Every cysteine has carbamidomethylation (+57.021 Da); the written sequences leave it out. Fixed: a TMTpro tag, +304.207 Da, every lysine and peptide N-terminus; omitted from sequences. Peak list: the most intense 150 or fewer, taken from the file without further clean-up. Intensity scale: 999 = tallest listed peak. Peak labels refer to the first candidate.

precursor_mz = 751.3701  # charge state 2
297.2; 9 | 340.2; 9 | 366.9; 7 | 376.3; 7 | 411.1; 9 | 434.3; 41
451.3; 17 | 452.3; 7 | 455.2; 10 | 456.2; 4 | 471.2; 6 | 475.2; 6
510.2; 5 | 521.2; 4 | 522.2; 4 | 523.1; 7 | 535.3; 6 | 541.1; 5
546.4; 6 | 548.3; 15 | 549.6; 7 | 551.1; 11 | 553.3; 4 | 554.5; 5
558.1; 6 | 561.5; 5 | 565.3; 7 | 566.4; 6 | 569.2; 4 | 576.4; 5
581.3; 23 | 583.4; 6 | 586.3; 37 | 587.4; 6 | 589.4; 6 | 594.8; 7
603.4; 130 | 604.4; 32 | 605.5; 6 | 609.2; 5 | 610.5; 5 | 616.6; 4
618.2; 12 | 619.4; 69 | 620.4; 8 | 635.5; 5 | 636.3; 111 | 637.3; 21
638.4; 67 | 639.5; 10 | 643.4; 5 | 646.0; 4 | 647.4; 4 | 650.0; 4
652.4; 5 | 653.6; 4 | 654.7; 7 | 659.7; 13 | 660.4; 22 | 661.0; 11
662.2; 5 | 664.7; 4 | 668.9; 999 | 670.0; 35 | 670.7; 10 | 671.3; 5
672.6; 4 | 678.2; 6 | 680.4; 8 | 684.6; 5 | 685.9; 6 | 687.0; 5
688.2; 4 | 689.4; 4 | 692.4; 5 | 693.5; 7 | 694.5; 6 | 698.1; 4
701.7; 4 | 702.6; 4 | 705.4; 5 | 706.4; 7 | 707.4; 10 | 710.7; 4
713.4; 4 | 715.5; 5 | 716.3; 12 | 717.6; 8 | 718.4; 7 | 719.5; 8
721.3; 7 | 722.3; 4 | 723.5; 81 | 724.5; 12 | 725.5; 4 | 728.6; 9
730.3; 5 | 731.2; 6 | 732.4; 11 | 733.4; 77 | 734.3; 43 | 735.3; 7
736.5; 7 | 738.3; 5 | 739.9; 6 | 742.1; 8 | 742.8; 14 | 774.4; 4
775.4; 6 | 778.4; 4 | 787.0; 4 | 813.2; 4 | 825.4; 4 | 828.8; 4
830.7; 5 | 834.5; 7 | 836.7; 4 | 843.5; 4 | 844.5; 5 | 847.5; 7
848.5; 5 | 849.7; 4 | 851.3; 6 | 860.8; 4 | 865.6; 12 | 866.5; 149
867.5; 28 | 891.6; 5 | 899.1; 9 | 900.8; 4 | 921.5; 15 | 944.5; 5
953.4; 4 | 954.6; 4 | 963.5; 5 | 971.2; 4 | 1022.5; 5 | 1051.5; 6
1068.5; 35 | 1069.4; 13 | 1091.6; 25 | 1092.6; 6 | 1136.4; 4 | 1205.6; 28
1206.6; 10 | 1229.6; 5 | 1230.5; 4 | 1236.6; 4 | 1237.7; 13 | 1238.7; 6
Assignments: b1 434.3; b2 581.3; y5-NH3 619.4; y5-NH3 M+1 620.4; y5 636.3; y5 M+1 637.3; b3 638.4; b3 M+1 639.5; a4 723.5; b5 866.5; b5 M+1 867.5; y9 1068.5; y9 M+1 1069.4; b7 1091.6; b7 M+1 1092.6; b8 1205.6; b8 M+1 1206.6
Sequence: EFGIDPQNMF
Reliability: 99%
Elemental formula: C62[13C]7H101N13[15N]2O20S; Precursor error: +0.9 ppm; Intensity explained: 25%; Protein: Glucose-6-phosphate isomerase (GPI, P06744); Organism: Homo sapiens; Measured neutral mass: 1500.726 Da; Cleavage: one end was not made by the enzyme

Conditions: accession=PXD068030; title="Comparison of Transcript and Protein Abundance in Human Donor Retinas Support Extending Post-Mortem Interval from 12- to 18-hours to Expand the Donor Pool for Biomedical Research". The sample was prepared from Homo sapiens. Sample details: material: retina (macular punch inferior to fovea); mixed in multiplex: post-mortem interval 12 h and 18 h, 7 donors; fraction: high pH fraction 23% acetonitrile. Digestion: trypsin. Instrument: Orbitrap Eclipse, CID. Fragment m/z values are accurate only to about 0.5.